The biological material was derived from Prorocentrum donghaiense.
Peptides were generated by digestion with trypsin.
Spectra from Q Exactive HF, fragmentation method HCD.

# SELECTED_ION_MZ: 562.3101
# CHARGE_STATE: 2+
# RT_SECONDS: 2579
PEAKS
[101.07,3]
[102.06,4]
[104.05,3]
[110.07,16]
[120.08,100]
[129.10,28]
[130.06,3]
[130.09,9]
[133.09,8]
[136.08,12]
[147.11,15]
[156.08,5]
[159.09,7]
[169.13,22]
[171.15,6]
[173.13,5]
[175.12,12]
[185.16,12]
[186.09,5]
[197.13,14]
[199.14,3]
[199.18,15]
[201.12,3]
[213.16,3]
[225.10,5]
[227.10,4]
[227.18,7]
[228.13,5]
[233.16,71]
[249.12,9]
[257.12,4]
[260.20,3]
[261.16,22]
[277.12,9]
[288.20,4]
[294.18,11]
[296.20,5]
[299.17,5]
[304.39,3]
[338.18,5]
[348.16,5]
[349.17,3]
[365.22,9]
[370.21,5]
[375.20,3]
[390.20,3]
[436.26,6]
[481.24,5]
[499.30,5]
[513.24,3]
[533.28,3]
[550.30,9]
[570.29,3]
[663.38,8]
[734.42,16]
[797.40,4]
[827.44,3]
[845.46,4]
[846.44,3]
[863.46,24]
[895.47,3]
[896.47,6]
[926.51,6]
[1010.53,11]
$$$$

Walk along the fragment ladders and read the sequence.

The precursor's neutral mass is 1122.606 Da, given m/z 562.3101 and charge 2+.

The y ions, taken from the C-terminus, build up from water plus a proton (19.018):
y1 147.11: +128.09 = K
y2 294.18: +147.07 = F
y3 365.22: +71.04 = A
y4 436.26: +71.04 = A
y5 550.30: +114.04 = N
y6 663.38: +113.08 = L/I
y7 734.42: +71.04 = A
y8 863.46: +129.04 = E
y9 1010.53: +147.07 = F
The gap from the last y ion to the whole peptide (MH+) is 113.08, which corresponds to L/I

Take a proton (1.007) as the start and read the b series from the N-terminus:
b2 261.16: +260.15 = a gap that fits F + L/I (order open)
b3 390.20: +129.04 = E

The peptide comes out as IFEALNAAFK, calculated mass 1122.607 Da. The mass differences alone cannot distinguish L from I.

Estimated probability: 0.99
Annotation:
147.11	y1 +K
294.18	y2 +F
365.22	y3 +A
436.26	y4 +A
550.30	y5 +N
663.38	y6 +L
734.42	y7 +A
863.46	y8 +E
1010.53	y9 +F
261.16	b2 +IF
390.20	b3 +E
129.10	y1-H2O
130.09	y1-NH3
845.46	y8-H2O
233.16	a2
186.09	internal-NA
228.13	internal-LN
249.12	internal-FE-CO
257.12	internal-NAA
277.12	internal-FE
299.17	internal-ALN
348.16	internal-FEA
370.21	internal-ALNA
102.06	imm(E)
120.08	imm(F)